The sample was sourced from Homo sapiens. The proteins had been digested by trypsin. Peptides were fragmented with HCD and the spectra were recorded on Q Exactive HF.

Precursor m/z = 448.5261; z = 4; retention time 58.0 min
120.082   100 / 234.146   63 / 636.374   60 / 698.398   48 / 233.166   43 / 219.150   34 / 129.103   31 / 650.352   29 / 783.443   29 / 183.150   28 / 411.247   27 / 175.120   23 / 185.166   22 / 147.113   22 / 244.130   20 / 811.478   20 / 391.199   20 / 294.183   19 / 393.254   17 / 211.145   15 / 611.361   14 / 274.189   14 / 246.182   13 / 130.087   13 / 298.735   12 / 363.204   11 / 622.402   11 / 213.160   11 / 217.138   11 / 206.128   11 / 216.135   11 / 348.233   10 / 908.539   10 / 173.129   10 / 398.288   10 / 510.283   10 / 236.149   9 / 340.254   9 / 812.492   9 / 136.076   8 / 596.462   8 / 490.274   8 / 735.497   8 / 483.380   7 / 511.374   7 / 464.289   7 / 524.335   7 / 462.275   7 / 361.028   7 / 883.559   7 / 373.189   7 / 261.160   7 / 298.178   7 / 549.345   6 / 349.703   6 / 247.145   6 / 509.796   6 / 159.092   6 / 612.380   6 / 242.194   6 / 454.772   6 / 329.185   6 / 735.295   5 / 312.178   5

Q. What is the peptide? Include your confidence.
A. RLKLLMQPLSSIHVR (prob. 99%)

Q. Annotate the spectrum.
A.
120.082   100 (?) / 234.146   63 (?) / 636.374   60 (?) / 698.398   48 (y6) / 233.166   43 (?) / 219.150   34 (?) / 129.103   31 (?) / 650.352   29 (?) / 783.443   29 (?) / 183.150   28 (?) / 411.247   27 (y3) / 175.120   23 (y1) / 185.166   22 (?) / 147.113   22 (?) / 244.130   20 (?) / 811.478   20 (y7) / 391.199   20 (?) / 294.183   19 (?) / 393.254   17 (?) / 211.145   15 (?) / 611.361   14 (y5) / 274.189   14 (y2) / 246.182   13 (?) / 130.087   13 (?) / 298.735   12 (?) / 363.204   11 (?) / 622.402   11 (?) / 213.160   11 (?) / 217.138   11 (?) / 206.128   11 (y3(2+)) / 216.135   11 (?) / 348.233   10 (?) / 908.539   10 (y8) / 173.129   10 (?) / 398.288   10 (b3) / 510.283   10 (y9-NH3(2+)) / 236.149   9 (?) / 340.254   9 (?) / 812.492   9 (?) / 136.076   8 (?) / 596.462   8 (?) / 490.274   8 (?) / 735.497   8 (?) / 483.380   7 (a4) / 511.374   7 (b4) / 464.289   7 (?) / 524.335   7 (y4) / 462.275   7 (?) / 361.028   7 (?) / 883.559   7 (b7) / 373.189   7 (int LMQ) / 261.160   7 (?) / 298.178   7 (int PLS) / 549.345   6 (?) / 349.703   6 (y6(2+)) / 247.145   6 (?) / 509.796   6 (y9-H2O(2+)) / 159.092   6 (?) / 612.380   6 (?) / 242.194   6 (?) / 454.772   6 (y8(2+)) / 329.185   6 (?) / 735.295   5 (?) / 312.178   5 (?)

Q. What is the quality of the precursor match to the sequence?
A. The expected m/z is 448.5251, making the error +2.2 ppm.

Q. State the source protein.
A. Telomere-associated protein RIF1 (RIF1, Q5UIP0), residues 316 to 330.